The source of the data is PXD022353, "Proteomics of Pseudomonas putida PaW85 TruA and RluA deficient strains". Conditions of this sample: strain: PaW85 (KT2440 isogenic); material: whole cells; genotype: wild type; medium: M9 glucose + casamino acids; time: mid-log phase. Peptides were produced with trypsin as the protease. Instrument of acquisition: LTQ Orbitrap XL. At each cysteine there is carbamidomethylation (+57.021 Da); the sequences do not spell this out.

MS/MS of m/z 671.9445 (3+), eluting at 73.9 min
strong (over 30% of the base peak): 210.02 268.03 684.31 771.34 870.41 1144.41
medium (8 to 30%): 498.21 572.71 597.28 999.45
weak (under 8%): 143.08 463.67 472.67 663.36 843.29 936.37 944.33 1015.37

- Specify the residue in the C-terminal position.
  Residue: arginine (R).

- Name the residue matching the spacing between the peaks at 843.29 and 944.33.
  gap=101.04; residue=threonine (T); residue mass=101.05

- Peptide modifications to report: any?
  None.

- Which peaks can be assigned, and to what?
  - 498.21: y3+
- 597.28: y4+
- 684.31: y5+
- 771.34: y6+
- 870.41: y7+
- 999.45: y8+
- 936.37: y16++
- 143.08: b2+
- 843.29: b8+
- 944.33: b9+
- 472.67: b9++
- 1015.37: b10+
- 1144.41: b11+
- 572.71: b11++
- 463.67: b9-H2O++

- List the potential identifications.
  #1 AADCCHGATAEVSSVCYR: 0.99

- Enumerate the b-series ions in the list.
  b2, b8, b9, b10 and b11.

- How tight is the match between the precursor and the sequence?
  Error in ppm: -1.1 (calculated m/z 671.9452).